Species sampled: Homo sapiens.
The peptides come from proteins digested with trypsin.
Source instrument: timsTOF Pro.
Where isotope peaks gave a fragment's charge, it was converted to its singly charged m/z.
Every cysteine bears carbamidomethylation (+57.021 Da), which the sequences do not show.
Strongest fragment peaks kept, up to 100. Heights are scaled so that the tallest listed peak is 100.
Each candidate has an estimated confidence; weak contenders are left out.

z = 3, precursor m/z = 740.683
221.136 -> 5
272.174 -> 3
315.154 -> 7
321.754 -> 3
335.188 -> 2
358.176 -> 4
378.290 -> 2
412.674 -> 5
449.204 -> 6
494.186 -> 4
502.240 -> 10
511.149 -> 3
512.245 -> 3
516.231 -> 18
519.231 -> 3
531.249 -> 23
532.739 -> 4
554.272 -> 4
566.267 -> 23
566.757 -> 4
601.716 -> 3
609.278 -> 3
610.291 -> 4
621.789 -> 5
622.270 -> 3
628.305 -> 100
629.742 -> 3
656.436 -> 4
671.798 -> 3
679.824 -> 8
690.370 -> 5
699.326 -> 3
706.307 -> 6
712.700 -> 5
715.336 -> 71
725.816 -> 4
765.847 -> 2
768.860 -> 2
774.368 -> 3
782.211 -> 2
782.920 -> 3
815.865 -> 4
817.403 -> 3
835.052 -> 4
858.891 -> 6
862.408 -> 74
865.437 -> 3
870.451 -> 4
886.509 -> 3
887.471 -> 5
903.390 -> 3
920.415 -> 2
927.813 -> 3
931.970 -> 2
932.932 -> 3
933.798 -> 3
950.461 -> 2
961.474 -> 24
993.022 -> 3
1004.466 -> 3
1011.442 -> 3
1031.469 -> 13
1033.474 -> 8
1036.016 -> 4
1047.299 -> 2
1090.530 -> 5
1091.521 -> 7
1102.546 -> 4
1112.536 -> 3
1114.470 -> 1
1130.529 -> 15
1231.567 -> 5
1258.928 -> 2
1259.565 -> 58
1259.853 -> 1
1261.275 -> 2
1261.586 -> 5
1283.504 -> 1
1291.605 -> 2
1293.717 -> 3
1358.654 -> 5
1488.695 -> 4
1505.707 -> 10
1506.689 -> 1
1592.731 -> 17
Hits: no peptide assigned
Observed mass: 2219.027 Da